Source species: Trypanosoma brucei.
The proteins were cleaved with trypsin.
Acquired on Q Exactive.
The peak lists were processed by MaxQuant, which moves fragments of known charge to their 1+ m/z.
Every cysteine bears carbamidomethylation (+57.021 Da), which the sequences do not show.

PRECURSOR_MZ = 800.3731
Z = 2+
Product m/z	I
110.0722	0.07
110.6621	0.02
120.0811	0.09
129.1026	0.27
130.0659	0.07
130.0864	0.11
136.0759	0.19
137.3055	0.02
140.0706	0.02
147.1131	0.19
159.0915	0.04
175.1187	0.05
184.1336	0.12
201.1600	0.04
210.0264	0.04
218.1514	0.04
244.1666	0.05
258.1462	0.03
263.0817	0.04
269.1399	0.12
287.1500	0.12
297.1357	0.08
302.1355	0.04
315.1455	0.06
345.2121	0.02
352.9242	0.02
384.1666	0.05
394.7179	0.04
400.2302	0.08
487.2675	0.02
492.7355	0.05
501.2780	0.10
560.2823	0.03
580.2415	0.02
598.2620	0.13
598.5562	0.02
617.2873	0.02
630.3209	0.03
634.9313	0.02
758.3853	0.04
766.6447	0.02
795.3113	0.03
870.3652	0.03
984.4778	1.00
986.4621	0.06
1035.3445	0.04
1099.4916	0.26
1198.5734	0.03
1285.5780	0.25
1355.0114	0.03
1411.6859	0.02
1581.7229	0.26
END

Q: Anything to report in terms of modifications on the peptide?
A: No modification to report.

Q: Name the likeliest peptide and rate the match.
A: QWSVDPEQETPQR
Certainty: 99%

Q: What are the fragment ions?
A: immonium W = 159.0915 | y1 = 175.1187 | a2 = 287.1500 | b2-H2O = 297.1357 | internal-SVD = 302.1355 | b2 = 315.1455 | b3-H2O = 384.1666 | y3 = 400.2302 | y8 2+ = 492.7355 | y4 = 501.2780 | b5-H2O = 598.2620 | y5 = 630.3209 | y6 = 758.3853 | y8 = 984.4778 | y9 = 1099.4916 | y10 = 1198.5734

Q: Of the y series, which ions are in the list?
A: y1, y3, y4, y5, y6, y8, y9 and y10.

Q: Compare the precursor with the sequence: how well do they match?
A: The calculated m/z comes out at 800.3735, for an error of -0.5 ppm.

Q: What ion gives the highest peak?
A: Ion y8 is the peak at m/z 984.4778: the last 8 residues (PEQETPQR), charge 1+.

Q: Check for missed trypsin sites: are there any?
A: None present.